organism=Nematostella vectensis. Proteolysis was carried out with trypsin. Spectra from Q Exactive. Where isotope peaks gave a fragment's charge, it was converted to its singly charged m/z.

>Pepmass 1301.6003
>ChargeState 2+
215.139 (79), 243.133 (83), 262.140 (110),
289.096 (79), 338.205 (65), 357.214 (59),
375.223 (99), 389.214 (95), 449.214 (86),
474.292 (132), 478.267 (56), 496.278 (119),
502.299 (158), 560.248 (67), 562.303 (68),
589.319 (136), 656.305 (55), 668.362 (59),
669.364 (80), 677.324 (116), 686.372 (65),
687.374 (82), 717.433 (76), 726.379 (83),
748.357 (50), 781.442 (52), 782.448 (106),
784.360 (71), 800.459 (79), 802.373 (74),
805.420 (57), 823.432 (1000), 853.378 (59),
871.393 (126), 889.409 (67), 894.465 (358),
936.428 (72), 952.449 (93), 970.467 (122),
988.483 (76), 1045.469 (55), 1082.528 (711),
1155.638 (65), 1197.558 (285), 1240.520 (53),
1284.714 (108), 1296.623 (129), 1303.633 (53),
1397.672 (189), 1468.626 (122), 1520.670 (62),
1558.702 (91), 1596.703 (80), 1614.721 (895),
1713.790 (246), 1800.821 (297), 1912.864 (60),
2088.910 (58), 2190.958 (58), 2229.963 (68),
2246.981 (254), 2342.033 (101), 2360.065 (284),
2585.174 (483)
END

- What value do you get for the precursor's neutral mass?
  First m/z − 1.00728, then × 2: 2601.186 Da.

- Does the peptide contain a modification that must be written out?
  Yes, the peptide is modified: carbamidomethylation on C6 and carbamidomethylation on C11.

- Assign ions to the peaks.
  262.140,y2
375.223,y3
474.292,y4
589.319,y5
726.379,y6
823.432,y7
894.465,y8
1082.528,y10
1197.558,y11
1296.623,y12
1397.672,y13
1614.721,y15
1713.790,y16
1800.821,y17
2088.910,y19
2246.981,y21
2360.065,y22
243.133,b2
802.373,b7
889.409,b8
988.483,b9
1520.670,b14
357.214,y3-H2O
805.420,y7-H2O
1596.703,y15-H2O
2229.963,y21-NH3
338.205,b3-H2O
496.278,b5-H2O
656.305,b6-H2O
784.360,b7-H2O
871.393,b8-H2O
970.467,b9-H2O
215.139,a2
289.096,int C[Carbamidomethyl]Q
449.214,int PHDV
677.324,int PHDVID

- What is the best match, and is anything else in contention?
  EILGTC[Carbamidomethyl]QSVGC[Carbamidomethyl]TVDGMAPHDVIDK
Confidence: 99%

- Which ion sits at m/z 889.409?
  The peak at m/z 889.409 is the ion b8, which here means the first 8 residues (EILGTCQS), charge 1+.

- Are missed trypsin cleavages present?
  Missed sites: 0.

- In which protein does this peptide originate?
  Large ribosomal subunit protein uL11 (NEMVEDRAFT_v1g176975, A7REW3), residues 131 to 154; number of other genes with the same peptide: 1.

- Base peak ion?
  mz=823.432; ion=y7; description=the last 7 residues (PHDVIDK), charge 1+